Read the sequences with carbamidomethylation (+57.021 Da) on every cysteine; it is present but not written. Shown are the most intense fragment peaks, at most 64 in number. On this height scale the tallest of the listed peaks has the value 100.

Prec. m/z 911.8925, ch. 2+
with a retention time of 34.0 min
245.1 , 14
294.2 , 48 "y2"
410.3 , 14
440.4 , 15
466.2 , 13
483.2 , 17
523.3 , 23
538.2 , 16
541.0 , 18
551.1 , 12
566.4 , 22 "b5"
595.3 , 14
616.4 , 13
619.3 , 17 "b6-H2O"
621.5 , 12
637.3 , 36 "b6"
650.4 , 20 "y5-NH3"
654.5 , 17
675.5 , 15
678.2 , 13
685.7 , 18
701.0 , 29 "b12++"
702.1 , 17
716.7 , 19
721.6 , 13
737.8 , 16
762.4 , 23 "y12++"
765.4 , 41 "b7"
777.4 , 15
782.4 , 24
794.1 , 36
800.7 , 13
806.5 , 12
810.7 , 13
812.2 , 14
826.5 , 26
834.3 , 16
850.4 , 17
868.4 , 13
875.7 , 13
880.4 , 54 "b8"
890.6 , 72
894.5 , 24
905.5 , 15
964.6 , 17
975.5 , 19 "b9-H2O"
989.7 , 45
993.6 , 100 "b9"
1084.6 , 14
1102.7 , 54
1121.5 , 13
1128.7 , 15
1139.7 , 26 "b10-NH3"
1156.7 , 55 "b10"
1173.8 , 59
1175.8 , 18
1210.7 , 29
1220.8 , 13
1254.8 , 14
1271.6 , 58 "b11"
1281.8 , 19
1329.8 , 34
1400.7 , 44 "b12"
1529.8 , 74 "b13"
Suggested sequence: DAIEHAQDLYDEEFQ
How sure: 0.99
Molecular formula: C79H111N19O31
Calculated mass: 1821.7693 Da
Error: +0.6 ppm
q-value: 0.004

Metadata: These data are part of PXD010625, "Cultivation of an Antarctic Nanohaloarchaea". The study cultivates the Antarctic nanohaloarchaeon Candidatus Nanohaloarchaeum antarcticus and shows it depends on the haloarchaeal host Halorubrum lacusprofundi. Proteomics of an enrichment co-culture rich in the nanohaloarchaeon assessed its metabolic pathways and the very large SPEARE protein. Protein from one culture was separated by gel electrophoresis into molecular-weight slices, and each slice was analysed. Digestion protease: trypsin. Spectra from Orbitrap Fusion Lumos. Low-resolution MS/MS; allow 0.5 m/z on fragment masses.